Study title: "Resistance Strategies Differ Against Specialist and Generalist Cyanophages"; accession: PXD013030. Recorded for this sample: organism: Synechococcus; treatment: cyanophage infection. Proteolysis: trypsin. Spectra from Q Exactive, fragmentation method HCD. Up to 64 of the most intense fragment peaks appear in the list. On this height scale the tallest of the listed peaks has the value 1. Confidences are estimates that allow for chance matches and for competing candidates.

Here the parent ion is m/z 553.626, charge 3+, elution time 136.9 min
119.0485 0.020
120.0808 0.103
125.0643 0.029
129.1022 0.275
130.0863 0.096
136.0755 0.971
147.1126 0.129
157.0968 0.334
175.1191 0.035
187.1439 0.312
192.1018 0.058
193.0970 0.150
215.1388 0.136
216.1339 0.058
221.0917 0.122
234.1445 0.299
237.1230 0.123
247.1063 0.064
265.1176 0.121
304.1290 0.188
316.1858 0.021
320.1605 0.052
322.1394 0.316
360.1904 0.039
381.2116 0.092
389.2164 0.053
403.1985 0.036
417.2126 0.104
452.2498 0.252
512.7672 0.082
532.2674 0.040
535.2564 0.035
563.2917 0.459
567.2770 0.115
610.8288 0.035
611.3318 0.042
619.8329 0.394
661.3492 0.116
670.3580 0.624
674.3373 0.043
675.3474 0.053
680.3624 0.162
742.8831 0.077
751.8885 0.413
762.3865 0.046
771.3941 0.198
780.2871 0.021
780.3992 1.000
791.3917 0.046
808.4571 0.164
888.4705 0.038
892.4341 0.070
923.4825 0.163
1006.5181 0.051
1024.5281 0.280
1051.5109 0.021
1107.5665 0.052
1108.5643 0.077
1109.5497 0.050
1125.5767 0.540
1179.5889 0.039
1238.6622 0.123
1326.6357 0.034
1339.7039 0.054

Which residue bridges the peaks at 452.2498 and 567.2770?
Taking the difference yields 115.0272, in agreement with aspartate (D), residue mass 115.0269.

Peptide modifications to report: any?
The answer is no.

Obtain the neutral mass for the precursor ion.
Result 1657.856 Da; calc: (m/z − 1.00728) × 3.

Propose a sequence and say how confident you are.
VGYTITTDKLDAFSK
Confidence in the match: almost certain

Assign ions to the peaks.
F immonium 120.0808 | a2 129.1022 | y1-NH3 130.0863 | Y immonium 136.0755 | y1 147.1126 | b2 157.0968 | int TI-CO 187.1439 | int GY-CO 193.0970 | int TI 215.1388 | y2-H2O 216.1339 | int GY 221.0917 | y2 234.1445 | int YT-CO 237.1230 | int YT-H2O 247.1063 | int YT 265.1176 | int GYT-H2O 304.1290 | int TIT 316.1858 | b3 320.1605 | int GYT 322.1394 | y3 381.2116 | b4-H2O 403.1985 | y4 452.2498 | y9++ 512.7672 | y10++ 563.2917 | y5 567.2770 | y11-H2O++ 610.8288 | y11-H2O++ isotope 611.3318 | y11++ 619.8329 | y12-H2O++ 661.3492 | y12++ 670.3580 | y6 680.3624 | y13-H2O++ 742.8831 | y13++ 751.8885 | y14-H2O++ 771.3941 | y14++ 780.3992 | y7 808.4571 | y8 923.4825 | y9-H2O 1006.5181 | y9 1024.5281 | y10-H2O 1107.5665 | y10 1125.5767 | y11 1238.6622 | y12 1339.7039